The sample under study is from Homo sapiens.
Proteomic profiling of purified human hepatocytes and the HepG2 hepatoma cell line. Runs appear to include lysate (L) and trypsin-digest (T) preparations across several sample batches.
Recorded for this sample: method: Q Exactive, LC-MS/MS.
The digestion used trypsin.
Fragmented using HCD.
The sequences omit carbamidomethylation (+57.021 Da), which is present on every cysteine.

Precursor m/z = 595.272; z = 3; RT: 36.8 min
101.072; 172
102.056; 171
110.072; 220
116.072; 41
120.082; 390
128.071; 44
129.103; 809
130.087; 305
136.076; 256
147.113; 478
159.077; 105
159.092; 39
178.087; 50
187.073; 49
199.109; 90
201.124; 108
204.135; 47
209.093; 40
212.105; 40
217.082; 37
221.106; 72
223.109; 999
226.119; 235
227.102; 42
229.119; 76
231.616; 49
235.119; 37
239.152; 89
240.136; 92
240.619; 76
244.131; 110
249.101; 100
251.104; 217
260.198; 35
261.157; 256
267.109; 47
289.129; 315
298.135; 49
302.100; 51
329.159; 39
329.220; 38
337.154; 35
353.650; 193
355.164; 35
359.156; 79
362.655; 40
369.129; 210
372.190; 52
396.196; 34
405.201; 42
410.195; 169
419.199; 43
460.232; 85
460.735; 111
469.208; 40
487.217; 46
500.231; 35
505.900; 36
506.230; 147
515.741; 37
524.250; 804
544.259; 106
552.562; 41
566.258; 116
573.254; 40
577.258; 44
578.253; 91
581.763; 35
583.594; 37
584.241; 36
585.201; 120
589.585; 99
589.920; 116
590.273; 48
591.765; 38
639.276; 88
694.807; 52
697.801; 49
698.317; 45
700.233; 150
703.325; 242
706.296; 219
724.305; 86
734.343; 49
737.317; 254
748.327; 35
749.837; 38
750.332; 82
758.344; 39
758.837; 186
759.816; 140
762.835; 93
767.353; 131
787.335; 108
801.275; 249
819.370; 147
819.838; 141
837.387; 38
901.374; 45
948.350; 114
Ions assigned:
147.113: y1 +K
261.157: y2 +N
524.250: y8++
581.763: y9++ +D
639.276: y10++ +N(deam)
703.325: y11++ +K
767.353: y12++ +Q
566.258: y13+++ +Y
251.104: b2 +SY
737.317: b6
697.801: b11++
129.103: y1-H2O
130.087: y1-NH3
244.131: y2-NH3
372.190: y3-H2O
573.254: y5-NH3
694.807: y11-NH3++
758.344: y12-H2O++
758.837: y12-NH3++
223.109: a2
359.156: int. KN(deam)D
487.217: int. QKN(deam)D
101.072: immonium Q
102.056: immonium E
136.076: immonium Y
159.092: immonium W
Ranked matches:
* SYQKN(deam)DWRDAEENK | 0.99
PTMs: deamidation on N5; Theoretical neutral mass: 1782.7809 Da; Bond coverage: 9 of 13; Measured neutral mass: 1782.794 Da; Order not fixed by the main ion series: W7-E11